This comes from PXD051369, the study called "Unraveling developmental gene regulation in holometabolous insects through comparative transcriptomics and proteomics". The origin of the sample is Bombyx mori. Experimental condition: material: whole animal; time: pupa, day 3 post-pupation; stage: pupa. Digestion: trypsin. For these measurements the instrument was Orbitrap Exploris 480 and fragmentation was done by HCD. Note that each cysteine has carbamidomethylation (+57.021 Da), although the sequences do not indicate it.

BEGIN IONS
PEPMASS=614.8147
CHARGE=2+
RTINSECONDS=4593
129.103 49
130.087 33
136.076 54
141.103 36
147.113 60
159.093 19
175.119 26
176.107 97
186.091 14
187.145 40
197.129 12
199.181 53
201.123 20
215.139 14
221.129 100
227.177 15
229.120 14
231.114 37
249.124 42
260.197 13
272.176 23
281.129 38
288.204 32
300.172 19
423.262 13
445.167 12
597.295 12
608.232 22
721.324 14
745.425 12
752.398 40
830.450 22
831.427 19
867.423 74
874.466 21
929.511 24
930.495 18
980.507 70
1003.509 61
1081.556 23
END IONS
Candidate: FTLDTNNYIK [0.99]
Modifications: none
Theoretical neutral mass: 1227.6136 Da
Precursor mass error: +1.1 ppm
Explained intensity: 55%
Organism: Bombyx mori
Measured neutral mass: 1227.615 Da
Stretches of unproven order: T5-N7
Marked peaks:
m/z 129.103: y1-H2O
m/z 130.087: y1-NH3
m/z 136.076: Y immonium
m/z 147.113: y1
m/z 187.145: internal-TL-CO
m/z 197.129: internal-TL-H2O
m/z 201.123: internal-LD-CO
m/z 215.139: internal-TL
m/z 221.129: a2
m/z 229.120: internal-LD
m/z 231.114: b2-H2O
m/z 249.124: b2
m/z 260.197: y2
m/z 423.262: y3
m/z 445.167: internal-DTNN
m/z 752.398: y6
m/z 867.423: y7
m/z 980.507: y8
m/z 1081.556: y9